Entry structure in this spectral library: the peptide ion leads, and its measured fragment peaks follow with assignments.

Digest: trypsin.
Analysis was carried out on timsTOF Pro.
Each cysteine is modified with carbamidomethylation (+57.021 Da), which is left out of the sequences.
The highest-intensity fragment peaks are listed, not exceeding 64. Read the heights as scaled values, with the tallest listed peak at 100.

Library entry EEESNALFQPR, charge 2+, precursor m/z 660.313
[231.094,11] = a2
[241.077,12] = b2-H2O
[255.142,6] = y2-NH3
[272.168,8] = y2
[313.111,15]
[314.109,6]
[342.129,8]
[365.200,9]
[367.179,6]
[370.125,9] = b3-H2O
[383.198,11] = y3-NH3
[384.149,12]
[385.025,6]
[400.227,22] = y3
[426.232,9]
[457.157,8] = b4-H2O
[468.172,12]
[470.222,8]
[477.658,6]
[506.626,7]
[513.192,10]
[515.232,9]
[526.184,6]
[531.196,7]
[536.161,7]
[547.295,83] = y4
[547.313,12]
[549.305,12]
[553.184,16]
[560.646,7]
[571.198,8] = b5-H2O
[572.191,10] = b5-NH3
[590.246,6]
[607.206,8]
[609.306,6]
[616.213,6]
[624.221,13]
[634.292,7]
[639.777,6]
[642.229,50] = b6-H2O
[642.252,10]
[643.245,9]
[643.303,7]
[643.859,6]
[652.224,8]
[652.336,28]
[658.269,9]
[663.248,6]
[706.312,9]
[723.373,11]
[731.416,100] = y6
[773.320,9] = b7
[793.373,8]
[794.361,8]
[800.466,6]
[811.407,9]
[828.437,13] = y7-NH3
[838.407,11]
[845.459,58] = y7
[909.435,21]
[915.484,13]
[932.492,95] = y8
[1037.487,8]
[1061.542,35] = y9
Assignment confidence: confident, 99%

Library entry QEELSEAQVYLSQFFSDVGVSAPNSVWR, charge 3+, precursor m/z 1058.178
[361.194,16] = y2
[361.205,8]
[363.163,5] = int(SQF)
[370.121,6] = b3-NH3
[380.187,7]
[380.214,5]
[421.208,5]
[497.201,8] = int(FFSD)
[500.229,5] = b4
[567.763,6]
[587.261,5] = b5
[605.291,8]
[658.311,6]
[698.285,5] = b6-H2O
[712.293,10]
[734.346,9]
[754.837,5]
[758.390,100] = y6
[758.419,5]
[770.332,11] = b7-NH3
[787.346,13] = b7
[794.350,7]
[804.365,4]
[811.359,6]
[829.428,42] = y7
[834.408,6] = y15(2+)
[885.434,4]
[897.376,4] = b8-H2O
[898.415,15]
[903.448,5]
[915.396,18] = b8
[916.458,85] = y8
[924.436,6]
[943.951,5]
[959.762,5]
[968.448,9]
[971.406,5]
[988.448,11]
[998.464,8]
[999.489,10]
[1014.470,28] = b9
[1015.527,15] = y9
[1052.510,9] = precursor-NH3(3+)
[1052.589,5]
[1072.551,82] = y10
[1086.497,13]
[1117.811,5]
[1144.529,12]
[1164.049,7]
[1177.523,7] = b10
[1177.567,9]
[1229.604,5]
[1286.632,10] = y12
[1290.616,33] = b11
[1487.695,8] = b13-H2O
[1488.718,5]
[1623.779,16]
[1651.766,35]
[1795.855,19] = y16
[2100.972,16] = b18
[2158.020,17] = b19
[2162.031,7]
[2257.042,15] = b20
[3172.524,8] = precursor
Assignment confidence: confident, 99%

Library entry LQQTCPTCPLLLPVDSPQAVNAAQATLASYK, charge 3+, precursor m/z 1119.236
[279.145,2]
[381.173,3]
[397.205,6] = y3
[399.180,5]
[437.309,4] = int(PLLL)
[468.248,15] = y4
[471.249,3] = b4
[559.803,3]
[581.331,3] = y5
[590.289,3]
[624.297,6] = int(PVDSPQ)
[631.286,13] = b5
[656.824,6]
[682.375,6] = y6
[695.328,7]
[699.363,2]
[737.396,3]
[753.410,13] = y7
[794.396,13]
[795.436,4]
[796.445,5]
[809.414,5]
[867.932,6] = y17(2+)
[881.465,5] = y8
[952.512,9] = y9
[952.535,2]
[956.480,9]
[967.023,4]
[989.413,10] = b8
[992.506,3]
[1010.182,2]
[1017.072,3]
[1021.538,3]
[1022.600,3]
[1023.584,3]
[1089.504,3]
[1116.504,4]
[1137.583,23] = y11
[1156.932,3]
[1171.558,3] = a10
[1199.546,18] = b10
[1312.630,10] = b11
[1313.631,21]
[1337.665,3]
[1364.214,3]
[1393.362,2]
[1425.713,24] = b12
[1427.726,6]
[1429.750,2]
[1443.228,4] = y27(2+)
[1532.802,69] = y15
[1620.834,6]
[1913.959,12] = y19-NH3
[1930.973,100] = y19
[2026.047,9] = y20-H2O
[2044.063,45] = y20
[2120.039,16] = b19
[2157.139,12] = y21
[2220.115,7]
[2349.259,5] = y23-H2O
[2367.285,12] = y23
[2404.192,9] = b22
[3337.662,19]
[3357.521,8]
Assignment confidence: confident, 99%